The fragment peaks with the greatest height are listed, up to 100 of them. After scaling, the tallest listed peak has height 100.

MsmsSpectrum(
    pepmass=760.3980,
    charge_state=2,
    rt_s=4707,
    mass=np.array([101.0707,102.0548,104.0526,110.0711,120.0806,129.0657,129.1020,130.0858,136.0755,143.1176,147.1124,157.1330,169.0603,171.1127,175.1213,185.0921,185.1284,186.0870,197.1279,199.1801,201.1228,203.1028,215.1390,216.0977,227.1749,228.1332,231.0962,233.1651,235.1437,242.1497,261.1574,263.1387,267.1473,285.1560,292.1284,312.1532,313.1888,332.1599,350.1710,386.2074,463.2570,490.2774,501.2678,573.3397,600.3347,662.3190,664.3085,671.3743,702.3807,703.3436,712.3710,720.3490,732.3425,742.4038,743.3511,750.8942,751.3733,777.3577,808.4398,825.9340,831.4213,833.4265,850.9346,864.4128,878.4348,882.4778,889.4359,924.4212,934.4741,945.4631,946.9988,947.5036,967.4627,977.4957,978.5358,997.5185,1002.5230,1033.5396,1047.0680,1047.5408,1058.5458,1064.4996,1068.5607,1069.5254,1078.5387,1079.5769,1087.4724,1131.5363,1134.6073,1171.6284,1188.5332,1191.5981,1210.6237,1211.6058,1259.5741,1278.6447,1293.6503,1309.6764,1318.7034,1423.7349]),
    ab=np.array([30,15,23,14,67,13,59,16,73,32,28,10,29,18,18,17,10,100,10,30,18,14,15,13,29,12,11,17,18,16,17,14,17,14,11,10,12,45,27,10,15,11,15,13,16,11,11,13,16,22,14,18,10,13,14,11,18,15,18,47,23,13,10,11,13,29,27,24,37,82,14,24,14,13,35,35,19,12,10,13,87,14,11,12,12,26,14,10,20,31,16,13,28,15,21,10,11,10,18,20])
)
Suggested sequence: AGLSGTVTIATNMAGR
Reliability: 90%
PTMs: none
Elemental formula: C62H110N20O22S
Bonds covered: 9 of 15
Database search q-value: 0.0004
Measured neutral mass: 1518.781 Da
Residues whose order the peaks leave open: A1-G2, A10-G15
Fragment annotation: 175.1213 = y1 | 720.3490 = y7 | 833.4265 = y8 | 934.4741 = y9 | 1033.5396 = y10 | 1134.6073 = y11 | 1191.5981 = y12 | 1278.6447 = y13 | 129.0657 = b2 | 242.1497 = b3 | 386.2074 = b5 | 1068.5607 = b12-18 | 101.0707 = a2 | 104.0526 = imm(M)
Probably co-isolated: VYATYFDGDFPAR (2+), giving 263.1387 = b2 | 490.2774 = y4 | 924.4212 = y8 | 1188.5332 = y10 | 1259.5741 = y11

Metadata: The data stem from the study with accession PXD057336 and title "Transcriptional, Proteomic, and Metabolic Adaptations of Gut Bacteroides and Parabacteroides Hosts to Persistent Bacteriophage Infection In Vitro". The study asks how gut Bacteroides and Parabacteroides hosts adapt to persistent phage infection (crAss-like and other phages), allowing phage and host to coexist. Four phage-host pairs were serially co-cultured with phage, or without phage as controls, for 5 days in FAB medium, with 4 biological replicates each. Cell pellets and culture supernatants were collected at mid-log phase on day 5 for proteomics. Protein cleavage by trypsin. Instrument: Orbitrap Exploris 480 (fragmentation by HCD).